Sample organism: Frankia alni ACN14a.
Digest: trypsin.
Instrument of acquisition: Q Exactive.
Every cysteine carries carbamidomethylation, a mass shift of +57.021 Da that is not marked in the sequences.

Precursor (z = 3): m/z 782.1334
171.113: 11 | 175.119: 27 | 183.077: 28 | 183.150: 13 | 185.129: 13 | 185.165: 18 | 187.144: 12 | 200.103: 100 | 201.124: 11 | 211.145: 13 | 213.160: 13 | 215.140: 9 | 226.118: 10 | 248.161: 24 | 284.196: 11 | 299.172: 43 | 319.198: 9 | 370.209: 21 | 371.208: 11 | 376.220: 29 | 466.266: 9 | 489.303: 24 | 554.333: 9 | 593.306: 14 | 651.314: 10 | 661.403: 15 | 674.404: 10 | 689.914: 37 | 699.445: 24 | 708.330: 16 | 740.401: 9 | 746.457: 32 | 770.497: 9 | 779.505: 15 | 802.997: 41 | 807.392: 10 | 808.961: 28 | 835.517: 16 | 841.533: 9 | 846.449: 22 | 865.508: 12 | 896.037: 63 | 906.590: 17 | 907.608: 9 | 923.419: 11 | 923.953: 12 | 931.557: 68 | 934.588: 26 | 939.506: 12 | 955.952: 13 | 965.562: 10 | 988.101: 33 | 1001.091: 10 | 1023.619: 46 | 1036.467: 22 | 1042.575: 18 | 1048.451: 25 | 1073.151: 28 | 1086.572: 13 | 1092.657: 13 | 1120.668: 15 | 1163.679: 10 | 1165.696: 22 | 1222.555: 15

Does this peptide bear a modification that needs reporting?
The answer is no.

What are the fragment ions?
248.161: y2+ +TK
319.198: y3+ +A
376.220: y4+ +G
489.303: y5+ +I
699.445: y7+ +PI
1165.696: y12+
661.403: y13++ +R
689.914: y14++ +G
746.457: y15++ +L
802.997: y16++ +L
896.037: y17++ +W
931.557: y18++ +A
988.101: y19++ +L
1073.151: y21++ +VA
200.103: b2+ +AQ
299.172: b3+ +V
370.209: b4+ +A
554.333: b6+ +LA
183.077: b2-NH3+
466.266: b5-NH3+
171.113: internal-VA
183.150: internal-PI-CO
185.129: internal-AL
211.145: internal-PI
226.118: internal-PQ
284.196: internal-VAL
371.208: internal-LAW

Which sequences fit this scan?
1) AQVALAWLLGRPQVAAPIIGATK [99%]
Further peaks fit a co-eluting peptide: VLRPGGAIAVWWNDVDAAEFR, 3+, precursor 781.41. Ions: y1+ 175.119, b2+ 213.160, y5+ 593.306, y6+ 708.330, b9+ 835.517, b10+ 934.588, y9+ 1036.467, b11+ 1120.668, y10+ 1222.555